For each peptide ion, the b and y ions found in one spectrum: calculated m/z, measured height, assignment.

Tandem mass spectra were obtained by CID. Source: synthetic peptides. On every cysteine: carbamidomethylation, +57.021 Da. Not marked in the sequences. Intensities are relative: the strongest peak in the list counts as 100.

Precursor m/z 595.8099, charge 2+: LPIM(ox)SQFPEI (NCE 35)
> 211.1441:1.0 = b_2
> 261.1445:3.0 = y_2
> 324.2282:2.0 = b_3
> 358.1973:78.8 = y_3
> 471.2636:6.1 = b_4
> 505.2657:21.2 = y_4
> 558.2956:6.1 = b_5
> 633.3243:3.0 = y_5
> 686.3542:21.2 = b_6
> 720.3563:4.0 = y_6
> 833.4226:100.0 = b_7
> 867.3917:2.0 = y_7
> 930.4753:5.1 = b_8
> 1059.5179:27.3 = b_9

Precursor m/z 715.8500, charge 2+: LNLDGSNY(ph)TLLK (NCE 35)
> 228.1343:25.0 = b_2
> 260.1969:5.0 = y_2
> 341.2183:14.0 = b_3
> 373.2809:5.0 = y_3
> 456.2453:29.0 = b_4
> 474.3286:14.0 = y_4
> 488.2310:2.0 = y_8^2+
> 513.2667:4.0 = b_5
> 545.7444:2.0 = y_9^2+
> 600.2988:3.0 = b_6
> 602.2865:56.0 = y_10^2+
> 659.3079:17.0 = y_11^2+
> 831.4012:24.0 = y_6
> 918.4332:23.0 = y_7
> 957.3713:20.0 = b_8
> 975.4547:100.0 = y_8
> 1058.4191:3.0 = b_9
> 1090.4817:78.0 = y_9
> 1171.5031:5.0 = b_10
> 1203.5657:40.0 = y_10
> 1284.5872:10.0 = b_11
> 1317.6086:1.0 = y_11

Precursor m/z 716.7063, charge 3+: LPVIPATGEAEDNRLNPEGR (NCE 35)
> 310.2125:7.0 = b_3
> 423.2966:6.0 = b_4
> 478.2570:3.0 = y_8^2+
> 728.8424:2.0 = y_13^2+
> 779.3662:2.0 = y_14^2+
> 814.8848:2.0 = y_15^2+
> 863.4112:100.0 = y_16^2+
> 919.9532:13.0 = y_17^2+
> 958.9893:2.0 = b_18^2+
> 969.4874:14.0 = y_18^2+
> 1018.0138:2.0 = y_19^2+

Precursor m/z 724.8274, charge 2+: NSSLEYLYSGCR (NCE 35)
> 289.1143:2.3 = b_3
> 335.1496:6.8 = y_2
> 392.1711:36.4 = y_3
> 402.1983:4.5 = b_4
> 479.2031:81.8 = y_4
> 524.2318:4.5 = y_8^2+
> 531.2409:18.2 = b_5
> 580.7739:2.3 = y_9^2+
> 624.2899:11.4 = y_10^2+
> 642.2664:100.0 = y_5
> 667.8059:6.8 = y_11^2+
> 694.3043:25.0 = b_6
> 755.3505:52.3 = y_6
> 807.3883:38.6 = b_7
> 918.4138:72.7 = y_7
> 970.4517:31.8 = b_8
> 1047.4564:50.0 = y_8
> 1057.4836:18.2 = b_9
> 1114.5051:4.5 = b_10
> 1160.5405:13.6 = y_9
> 1247.5725:13.6 = y_10
> 1274.5358:9.1 = b_11

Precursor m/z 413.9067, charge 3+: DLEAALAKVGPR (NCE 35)
> 229.1183:11.0 = b_2
> 314.2005:2.0 = y_6^2+
> 329.1932:1.0 = y_3
> 358.1609:2.0 = b_3
> 370.7425:2.0 = y_7^2+
> 406.7292:3.0 = b_8^2+
> 428.2616:2.0 = y_4
> 441.7796:14.0 = y_9^2+
> 506.3009:100.0 = y_10^2+

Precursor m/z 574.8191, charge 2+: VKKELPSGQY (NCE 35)
> 182.0812:2.0 = y_1
> 228.1707:8.0 = b_2
> 310.1397:2.0 = y_2
> 356.2656:3.0 = b_3
> 367.1612:3.0 = y_3
> 420.2529:1.0 = b_8^2+
> 454.1932:3.0 = y_4
> 484.2822:58.0 = b_9^2+
> 485.3082:12.0 = b_4
> 525.2849:17.0 = y_9^2+
> 551.2460:100.0 = y_5
> 598.3923:66.0 = b_5
> 664.3301:19.0 = y_6
> 695.4450:6.0 = b_6
> 782.4771:6.0 = b_7
> 793.3727:2.0 = y_7
> 839.4985:6.0 = b_8
> 921.4677:32.0 = y_8
> 967.5571:6.0 = b_9

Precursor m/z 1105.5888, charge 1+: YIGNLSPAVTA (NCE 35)
> 448.2191:1.3 = b_4
> 458.2609:43.4 = y_5
> 545.2930:17.1 = y_6
> 561.3031:2.6 = b_5
> 648.3351:11.8 = b_6
> 658.3770:2.6 = y_7
> 745.3879:1.3 = b_7
> 772.4199:2.6 = y_8
> 816.4250:13.2 = b_8
> 829.4414:11.8 = y_9
> 915.4935:100.0 = b_9
> 1016.5411:60.5 = b_10

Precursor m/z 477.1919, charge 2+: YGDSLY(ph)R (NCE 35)
> 175.1190:8.0 = y_1
> 221.0921:44.0 = b_2
> 309.6360:2.0 = y_4^2+
> 336.1190:59.0 = b_3
> 367.1495:8.0 = y_5^2+
> 395.6602:5.0 = y_6^2+
> 418.1486:69.0 = y_2
> 423.1510:24.0 = b_4
> 531.2327:51.0 = y_3
> 536.2351:15.0 = b_5
> 618.2647:100.0 = y_4
> 733.2916:98.0 = y_5
> 779.2648:5.0 = b_6
> 790.3131:65.0 = y_6